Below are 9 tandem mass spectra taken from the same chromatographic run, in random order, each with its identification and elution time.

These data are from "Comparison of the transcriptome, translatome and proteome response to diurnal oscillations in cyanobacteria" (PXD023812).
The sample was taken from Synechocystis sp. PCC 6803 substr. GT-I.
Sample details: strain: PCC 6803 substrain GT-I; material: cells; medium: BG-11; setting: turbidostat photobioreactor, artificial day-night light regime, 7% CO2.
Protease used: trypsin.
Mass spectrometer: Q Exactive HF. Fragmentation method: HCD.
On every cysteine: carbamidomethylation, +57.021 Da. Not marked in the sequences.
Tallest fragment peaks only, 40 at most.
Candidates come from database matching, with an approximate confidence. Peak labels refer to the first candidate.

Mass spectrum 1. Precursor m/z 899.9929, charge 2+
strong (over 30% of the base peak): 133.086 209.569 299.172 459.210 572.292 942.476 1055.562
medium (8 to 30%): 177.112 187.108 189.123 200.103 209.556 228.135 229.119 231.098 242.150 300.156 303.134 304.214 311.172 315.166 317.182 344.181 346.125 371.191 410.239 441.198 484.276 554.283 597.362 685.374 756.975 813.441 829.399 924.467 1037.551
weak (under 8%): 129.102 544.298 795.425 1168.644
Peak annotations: 942.48 b8, 299.17 y3-H2O, 572.29 b5, 1055.56 b9, 459.21 b4, 317.18 y3, 685.37 b6, 484.28 internal-EILQ, 315.17 internal-QSV, 300.16 y3-NH3, 242.15 internal-LQ, 554.28 b5-H2O, 441.20 b4-H2O, 200.10 internal-QA, 231.10 internal-TE, 187.11 internal-SV, 371.19 internal-LQE, 344.18 internal-TEI, 228.14 internal-VQ, 813.44 b7, 229.12 b2, 189.12 y2, 1037.55 b9-H2O, 346.13 internal-DTE, 924.47 b8-H2O, 544.30 a5, 1168.64 b10, 795.43 b7-H2O
Possible sequences:
1. LDTEILQEILQSVQAV (99%)
Elution time: 92.7 minutes

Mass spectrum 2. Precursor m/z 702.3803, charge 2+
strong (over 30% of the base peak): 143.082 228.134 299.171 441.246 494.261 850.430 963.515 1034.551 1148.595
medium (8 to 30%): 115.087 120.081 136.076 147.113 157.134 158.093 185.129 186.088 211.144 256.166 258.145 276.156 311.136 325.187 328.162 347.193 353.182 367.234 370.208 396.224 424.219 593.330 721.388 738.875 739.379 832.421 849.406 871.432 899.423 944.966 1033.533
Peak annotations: 850.43 y7, 963.52 y8, 1034.55 y9, 1148.60 y10, 494.26 y4, 299.17 internal-ALN, 228.13 internal-LN, 143.08 b2, 441.25 b5, 347.19 y3, 256.17 b3, 115.09 a2, 721.39 y6, 424.22 b5-NH3, 370.21 b4, 593.33 y5, 147.11 y1, 353.18 b4-NH3, 185.13 internal-AL, 186.09 internal-NA, 276.16 y2, 258.15 y2-H2O, 120.08 F immonium, 832.42 y7-H2O, 158.09 internal-NA-CO, 157.13 internal-AL-CO
Possible sequences:
1. AALNAIEQVFAEK (99%)
Elution time: 53.6 minutes

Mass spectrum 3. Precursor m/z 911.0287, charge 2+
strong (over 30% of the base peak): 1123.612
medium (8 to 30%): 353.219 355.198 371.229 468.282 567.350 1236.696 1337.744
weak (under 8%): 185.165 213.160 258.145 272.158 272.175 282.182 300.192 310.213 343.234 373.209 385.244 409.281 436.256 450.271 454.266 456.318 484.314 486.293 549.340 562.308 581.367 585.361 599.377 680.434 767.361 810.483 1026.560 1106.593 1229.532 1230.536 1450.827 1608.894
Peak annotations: 1123.61 y10, 1337.74 y12, 1236.70 y11, 567.35 b6-H2O, 353.22 b4-H2O, 371.23 b4, 585.36 b6, 213.16 b2, 810.48 y7, 185.17 a2, 1450.83 y13, 680.43 b7-H2O, 484.31 b5, 300.19 b3, 282.18 b3-H2O, 373.21 internal-SAIT, 272.18 y2, 456.32 a5, 258.15 internal-VSA, 1106.59 y10-NH3, 343.23 a4, 1026.56 y9, 562.31 y10 2+, 1608.89 y15
Possible sequences:
1. LVSAITLPDTPINTLPR (99%)
Elution time: 55.9 minutes

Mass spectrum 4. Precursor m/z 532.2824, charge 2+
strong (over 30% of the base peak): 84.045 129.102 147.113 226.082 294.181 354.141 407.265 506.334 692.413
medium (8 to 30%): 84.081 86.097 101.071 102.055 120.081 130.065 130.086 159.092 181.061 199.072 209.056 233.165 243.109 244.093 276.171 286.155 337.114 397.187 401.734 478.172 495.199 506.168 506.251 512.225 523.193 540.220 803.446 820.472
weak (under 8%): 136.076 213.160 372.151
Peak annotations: 294.18 y2, 147.11 y1, 407.27 y3, 84.05 E-H2O immonium, 226.08 b2-H2O, 506.33 y4, 354.14 b3-H2O, 692.41 y5, 129.10 y1-H2O, 101.07 Q immonium, 130.09 y1-NH3, 102.06 a1, 86.10 L/I immonium, 540.22 b4-H2O, 120.08 F immonium, 243.11 internal-NQ, 84.08 K-NH3 immonium, 286.16 internal-WV, 159.09 W immonium, 820.47 y6, 803.45 y6-NH3, 276.17 y2-H2O, 244.09 b2, 372.15 b3, 213.16 internal-VI
Possible sequences:
1. ENQWVIFK (99%)
Elution time: 47.4 minutes

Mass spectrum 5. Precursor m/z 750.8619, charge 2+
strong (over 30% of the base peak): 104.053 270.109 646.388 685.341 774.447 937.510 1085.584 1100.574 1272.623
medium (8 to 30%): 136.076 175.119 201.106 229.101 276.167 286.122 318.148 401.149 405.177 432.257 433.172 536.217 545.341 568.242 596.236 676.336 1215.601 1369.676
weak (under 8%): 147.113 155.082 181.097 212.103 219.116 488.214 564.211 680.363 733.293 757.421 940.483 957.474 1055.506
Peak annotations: 685.34 y12 2+, 937.51 y8, 1272.62 y11, 774.45 y7, 270.11 internal-PGD, 646.39 y6, 1100.57 y9, 104.05 M immonium, 432.26 y4, 1369.68 y12, 401.15 b4, 433.17 internal-PGDY, 545.34 y5, 1215.60 y10, 201.11 a2, 175.12 y1, 276.17 y2, 136.08 Y immonium, 596.24 internal-PGDYY, 229.10 b2, 536.22 a5, 676.34 y12-H2O 2+, 286.12 b3, 155.08 internal-PG, 564.21 b5, 757.42 y7-NH3
Possible sequences:
1. MPGDYYQTLGVTR (99%)
Elution time: 41.7 minutes

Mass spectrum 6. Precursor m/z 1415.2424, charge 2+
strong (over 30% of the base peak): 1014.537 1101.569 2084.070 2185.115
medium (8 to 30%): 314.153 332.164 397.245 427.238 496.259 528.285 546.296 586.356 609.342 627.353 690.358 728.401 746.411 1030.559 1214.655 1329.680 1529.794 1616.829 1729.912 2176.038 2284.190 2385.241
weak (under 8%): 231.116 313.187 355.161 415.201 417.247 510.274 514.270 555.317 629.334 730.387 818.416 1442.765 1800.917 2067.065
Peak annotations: 2084.07 y18, 2185.12 y19, 1014.54 y8, 1101.57 y9, 1616.83 y14, 1214.66 y10, 1329.68 y11, 332.16 b3, 528.29 b5-H2O, 314.15 b3-H2O, 1729.91 y15, 627.35 b6-H2O, 1529.79 y13, 546.30 b5, 397.25 internal-LSPV, 427.24 b4-H2O, 690.36 y5, 2284.19 y20, 2385.24 y21, 746.41 b7, 728.40 b7-H2O, 417.25 y3, 1442.77 y12, 818.42 y6, 231.12 b2, 355.16 internal-PEQ
Possible sequences:
1. MVTITVTPEQLSSLDLSPVQSWLER (99%)
Likely co-fragmented peptide: VNVIEVPNADADAALMAEYIGQQLER (2+, m/z 1415.21): 313.19 b3, 555.32 b5, 730.39 y6, 2176.04 y20
Elution time: 71.7 minutes

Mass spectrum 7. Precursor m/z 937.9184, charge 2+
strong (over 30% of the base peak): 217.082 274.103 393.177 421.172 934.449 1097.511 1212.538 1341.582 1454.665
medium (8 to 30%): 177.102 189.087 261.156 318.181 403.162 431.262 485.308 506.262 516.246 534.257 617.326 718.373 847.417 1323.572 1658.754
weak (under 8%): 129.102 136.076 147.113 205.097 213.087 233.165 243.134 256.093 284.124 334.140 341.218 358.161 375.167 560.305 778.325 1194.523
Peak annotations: 1341.58 y12, 274.10 b3, 393.18 a4, 1212.54 y11, 1454.67 y13, 934.45 y9, 421.17 b4, 217.08 b2, 1097.51 y10, 431.26 y4, 718.37 y7, 261.16 y2, 617.33 y6, 1323.57 y12-H2O, 189.09 a2, 506.26 a5, 847.42 y8, 403.16 b4-H2O, 534.26 b5, 1658.75 y15, 516.25 b5-H2O, 177.10 internal-GF-CO, 318.18 internal-GFI, 205.10 internal-GF, 136.08 Y immonium, 129.10 y1-H2O, 358.16 internal-IED, 243.13 internal-IE, 334.14 internal-EGF, 560.31 y5, 1194.52 y11-H2O, 147.11 y1, 778.33 b7, 256.09 b3-H2O
Possible sequences:
1. SEGFIEDYSETGEGINK (99%)
Elution time: 40.9 minutes

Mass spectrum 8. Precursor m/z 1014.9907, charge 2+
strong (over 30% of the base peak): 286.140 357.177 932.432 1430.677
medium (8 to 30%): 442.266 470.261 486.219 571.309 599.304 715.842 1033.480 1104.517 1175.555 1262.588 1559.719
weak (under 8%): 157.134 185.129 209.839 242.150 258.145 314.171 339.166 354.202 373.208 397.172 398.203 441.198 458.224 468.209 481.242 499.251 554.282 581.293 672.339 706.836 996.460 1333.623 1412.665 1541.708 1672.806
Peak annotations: 1430.68 y15, 357.18 b4, 932.43 y9, 286.14 b3, 1559.72 y16, 1104.52 y11, 1033.48 y10, 1262.59 y13, 470.26 b5, 599.30 b6, 1175.56 y12, 571.31 a6, 715.84 y15 2+, 442.27 a5, 185.13 internal-IA, 1541.71 y16-H2O, 373.21 y3, 1412.67 y15-H2O, 1333.62 y14, 258.15 a3, 314.17 internal-AIE, 1672.81 y17, 157.13 internal-IA-CO, 499.25 internal-PASAAT, 706.84 y15-H2O 2+, 242.15 internal-GIA, 339.17 b4-H2O, 398.20 internal-PASAA, 581.29 b6-H2O
Possible sequences:
1. DGIAIEPASAATPSSNSSPEK (99%)
Elution time: 36.4 minutes

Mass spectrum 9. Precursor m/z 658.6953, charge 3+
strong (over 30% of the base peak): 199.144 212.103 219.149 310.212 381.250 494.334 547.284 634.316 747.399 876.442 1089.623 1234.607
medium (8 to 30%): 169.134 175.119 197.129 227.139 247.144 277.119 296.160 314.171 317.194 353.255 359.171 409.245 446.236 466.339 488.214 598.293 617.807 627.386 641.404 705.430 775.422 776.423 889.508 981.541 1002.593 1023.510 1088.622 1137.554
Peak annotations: 634.32 y6, 381.25 internal-PVLA, 747.40 y7, 1234.61 y11, 494.33 internal-PVLAI, 219.15 a2, 876.44 y8, 212.10 internal-PN, 310.21 internal-PVL, 547.28 y5, 197.13 internal-VP, 169.13 internal-VP-CO, 1023.51 y9, 488.21 internal-PNFE, 617.81 y11 2+, 317.19 y3, 627.39 b6, 446.24 y4, 247.14 b2, 1137.55 y10, 175.12 y1, 359.17 internal-PNF, 277.12 internal-FE
Possible sequences:
1. FVPVLAIPNFELSTEAAR (99%)
Elution time: 65.8 minutes